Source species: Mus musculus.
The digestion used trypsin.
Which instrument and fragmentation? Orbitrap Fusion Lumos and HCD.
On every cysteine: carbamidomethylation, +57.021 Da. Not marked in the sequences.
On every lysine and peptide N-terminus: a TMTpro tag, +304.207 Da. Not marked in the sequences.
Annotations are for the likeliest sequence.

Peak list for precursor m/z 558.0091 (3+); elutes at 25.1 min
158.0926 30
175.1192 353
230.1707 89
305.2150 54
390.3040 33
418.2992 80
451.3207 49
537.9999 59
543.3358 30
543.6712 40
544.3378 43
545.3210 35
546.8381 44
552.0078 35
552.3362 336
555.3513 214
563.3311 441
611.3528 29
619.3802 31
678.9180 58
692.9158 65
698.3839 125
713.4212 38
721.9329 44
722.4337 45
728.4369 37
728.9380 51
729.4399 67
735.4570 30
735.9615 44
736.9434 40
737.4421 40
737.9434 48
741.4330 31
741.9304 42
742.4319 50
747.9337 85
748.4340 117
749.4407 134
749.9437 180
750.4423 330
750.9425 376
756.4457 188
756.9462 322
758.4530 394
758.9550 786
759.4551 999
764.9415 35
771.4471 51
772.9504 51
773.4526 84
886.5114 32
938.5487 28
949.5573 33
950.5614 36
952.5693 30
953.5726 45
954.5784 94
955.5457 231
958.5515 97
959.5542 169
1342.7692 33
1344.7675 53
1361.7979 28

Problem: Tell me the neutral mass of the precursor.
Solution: The neutral mass is 1671.005 Da, from (m/z − 1.00728) × 3.

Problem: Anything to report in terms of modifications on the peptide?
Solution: Negative.

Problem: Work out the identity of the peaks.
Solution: 175.1192 y1 +R; 563.3311 y4 +QFL; 555.3513 b4++; 619.3802 b5++ +Q; 692.9158 b6++ +F; 158.0926 y1-NH3; 545.3210 y4-H2O; 546.8381 b4-NH3++; 552.0078 precursor-H2O+++; 552.3362 precursor-NH3+++; 305.2150 tag ion

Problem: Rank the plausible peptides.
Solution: RKTDQFLR - probable, 95%

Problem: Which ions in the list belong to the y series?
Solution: y1 and y4.

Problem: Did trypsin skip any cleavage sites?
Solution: 2 (after R1 and K2).

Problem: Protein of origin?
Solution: Ubiquinone biosynthesis protein COQ9, mitochondrial (Coq9, Q8K1Z0), residues 171 to 178.